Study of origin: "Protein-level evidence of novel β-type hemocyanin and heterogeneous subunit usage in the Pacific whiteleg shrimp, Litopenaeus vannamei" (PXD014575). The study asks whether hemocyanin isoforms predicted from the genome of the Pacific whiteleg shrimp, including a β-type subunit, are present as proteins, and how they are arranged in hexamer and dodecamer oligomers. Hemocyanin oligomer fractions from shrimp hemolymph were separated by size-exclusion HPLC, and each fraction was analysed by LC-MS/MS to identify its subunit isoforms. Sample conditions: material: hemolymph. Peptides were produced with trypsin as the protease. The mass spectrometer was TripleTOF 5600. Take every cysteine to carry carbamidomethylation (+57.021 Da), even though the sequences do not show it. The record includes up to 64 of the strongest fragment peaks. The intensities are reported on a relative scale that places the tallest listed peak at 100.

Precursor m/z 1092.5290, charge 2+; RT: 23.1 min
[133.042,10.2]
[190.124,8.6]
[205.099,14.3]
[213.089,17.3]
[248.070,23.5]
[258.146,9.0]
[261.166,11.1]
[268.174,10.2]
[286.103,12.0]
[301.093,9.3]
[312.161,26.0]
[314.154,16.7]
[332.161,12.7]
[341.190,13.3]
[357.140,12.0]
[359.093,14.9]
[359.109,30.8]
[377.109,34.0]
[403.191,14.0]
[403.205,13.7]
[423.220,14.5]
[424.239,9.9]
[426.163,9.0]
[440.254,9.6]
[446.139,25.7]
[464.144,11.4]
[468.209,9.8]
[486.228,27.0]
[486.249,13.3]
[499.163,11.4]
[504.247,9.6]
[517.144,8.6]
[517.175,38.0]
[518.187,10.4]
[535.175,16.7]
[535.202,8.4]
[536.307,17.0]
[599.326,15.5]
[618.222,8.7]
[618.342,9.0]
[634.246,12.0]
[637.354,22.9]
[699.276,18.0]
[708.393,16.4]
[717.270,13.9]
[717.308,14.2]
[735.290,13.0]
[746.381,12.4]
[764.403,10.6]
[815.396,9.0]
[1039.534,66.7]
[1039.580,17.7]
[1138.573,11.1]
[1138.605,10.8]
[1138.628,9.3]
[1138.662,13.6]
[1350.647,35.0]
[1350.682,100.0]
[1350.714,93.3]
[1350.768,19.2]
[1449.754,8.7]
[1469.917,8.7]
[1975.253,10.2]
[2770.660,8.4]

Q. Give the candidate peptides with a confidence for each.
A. CSESAVTVPDVPSFATLFEK
Probability correct: 0.99

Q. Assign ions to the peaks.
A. 423.22 y3 | 536.31 y4 | 637.35 y5 | 708.39 y6 | 1039.53 y9 | 1138.61 y10 | 1350.68 y12 | 1449.75 y13 | 248.07 b2 | 377.11 b3 | 464.14 b4 | 535.18 b5 | 634.25 b6 | 735.29 b7 | 258.15 y2-H2O | 359.09 b3-H2O | 446.14 b4-H2O | 517.18 b5-H2O | 717.27 b7-H2O | 133.04 a1 | 332.16 int(PSF) | 403.19 int(PSFA)

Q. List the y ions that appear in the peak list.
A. y3, y4, y5, y6, y9, y10, y12 and y13.

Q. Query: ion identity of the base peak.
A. m/z 1350.682 is y12: the last 12 residues (PDVPSFATLFEK), charge 1+.

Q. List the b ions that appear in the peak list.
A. b2, b3, b4, b5, b6 and b7.